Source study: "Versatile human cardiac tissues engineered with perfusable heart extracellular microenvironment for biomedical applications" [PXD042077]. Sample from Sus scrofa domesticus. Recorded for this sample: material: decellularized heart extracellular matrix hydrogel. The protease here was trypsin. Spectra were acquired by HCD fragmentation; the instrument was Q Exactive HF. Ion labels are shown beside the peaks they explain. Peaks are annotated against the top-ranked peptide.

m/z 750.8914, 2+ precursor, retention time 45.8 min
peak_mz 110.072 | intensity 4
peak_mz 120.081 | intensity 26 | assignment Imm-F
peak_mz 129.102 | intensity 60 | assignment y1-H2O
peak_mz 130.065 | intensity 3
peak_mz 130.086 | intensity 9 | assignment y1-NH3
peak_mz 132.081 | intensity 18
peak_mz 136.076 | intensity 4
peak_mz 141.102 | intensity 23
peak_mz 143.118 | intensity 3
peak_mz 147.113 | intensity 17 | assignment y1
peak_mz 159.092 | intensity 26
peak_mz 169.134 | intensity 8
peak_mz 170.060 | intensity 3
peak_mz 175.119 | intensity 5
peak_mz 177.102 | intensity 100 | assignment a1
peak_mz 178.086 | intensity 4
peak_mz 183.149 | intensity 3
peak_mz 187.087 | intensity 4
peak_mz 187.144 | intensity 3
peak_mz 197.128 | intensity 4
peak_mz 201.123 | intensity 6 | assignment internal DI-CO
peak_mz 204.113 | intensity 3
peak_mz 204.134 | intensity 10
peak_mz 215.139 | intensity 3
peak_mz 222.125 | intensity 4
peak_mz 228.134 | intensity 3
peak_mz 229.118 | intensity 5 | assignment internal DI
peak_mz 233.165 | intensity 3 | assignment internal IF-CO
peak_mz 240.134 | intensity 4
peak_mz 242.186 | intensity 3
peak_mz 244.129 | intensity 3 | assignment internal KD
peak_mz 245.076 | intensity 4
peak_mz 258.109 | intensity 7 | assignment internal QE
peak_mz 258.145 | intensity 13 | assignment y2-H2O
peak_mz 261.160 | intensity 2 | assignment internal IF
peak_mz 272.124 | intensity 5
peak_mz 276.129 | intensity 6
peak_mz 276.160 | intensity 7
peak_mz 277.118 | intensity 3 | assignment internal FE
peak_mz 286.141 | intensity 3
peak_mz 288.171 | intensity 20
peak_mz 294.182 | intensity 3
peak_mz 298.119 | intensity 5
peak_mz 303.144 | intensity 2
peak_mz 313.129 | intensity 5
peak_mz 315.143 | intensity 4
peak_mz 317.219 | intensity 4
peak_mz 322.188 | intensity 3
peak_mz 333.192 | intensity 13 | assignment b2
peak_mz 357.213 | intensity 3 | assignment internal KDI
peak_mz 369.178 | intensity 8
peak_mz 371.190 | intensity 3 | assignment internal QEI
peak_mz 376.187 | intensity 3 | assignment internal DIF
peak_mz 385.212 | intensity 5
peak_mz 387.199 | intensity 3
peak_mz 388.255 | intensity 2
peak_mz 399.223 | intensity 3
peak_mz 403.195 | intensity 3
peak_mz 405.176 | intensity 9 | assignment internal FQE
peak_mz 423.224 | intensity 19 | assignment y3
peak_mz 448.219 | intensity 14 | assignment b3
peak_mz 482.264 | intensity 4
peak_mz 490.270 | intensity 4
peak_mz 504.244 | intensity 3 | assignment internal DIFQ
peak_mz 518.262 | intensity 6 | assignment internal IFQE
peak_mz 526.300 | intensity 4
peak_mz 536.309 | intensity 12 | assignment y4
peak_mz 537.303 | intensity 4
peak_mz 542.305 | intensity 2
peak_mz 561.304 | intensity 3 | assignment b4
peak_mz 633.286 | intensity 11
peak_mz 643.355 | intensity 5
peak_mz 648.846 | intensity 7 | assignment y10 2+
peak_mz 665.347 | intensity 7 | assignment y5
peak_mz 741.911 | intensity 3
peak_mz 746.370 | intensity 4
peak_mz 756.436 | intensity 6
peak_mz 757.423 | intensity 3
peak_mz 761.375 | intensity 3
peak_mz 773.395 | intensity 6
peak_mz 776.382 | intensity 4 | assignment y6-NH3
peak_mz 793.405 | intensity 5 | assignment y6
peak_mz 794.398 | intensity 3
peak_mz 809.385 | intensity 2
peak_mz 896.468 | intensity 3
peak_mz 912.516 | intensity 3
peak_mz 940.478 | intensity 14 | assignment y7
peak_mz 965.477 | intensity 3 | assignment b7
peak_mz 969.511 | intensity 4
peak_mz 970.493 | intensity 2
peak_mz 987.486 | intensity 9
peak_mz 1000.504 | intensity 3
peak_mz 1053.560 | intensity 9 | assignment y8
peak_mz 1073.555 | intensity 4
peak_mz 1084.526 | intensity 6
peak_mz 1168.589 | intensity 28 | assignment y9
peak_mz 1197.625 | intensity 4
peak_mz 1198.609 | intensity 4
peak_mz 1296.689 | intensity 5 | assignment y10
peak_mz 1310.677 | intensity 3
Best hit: [Carbamidomethyl]-FKDIFQEIFEK (90%)
PTMs: carbamidomethylation on the N-terminus | Monoisotopic mass: 1499.7660 Da | Precursor error: +1.5 ppm | Neutral mass: 1499.768 Da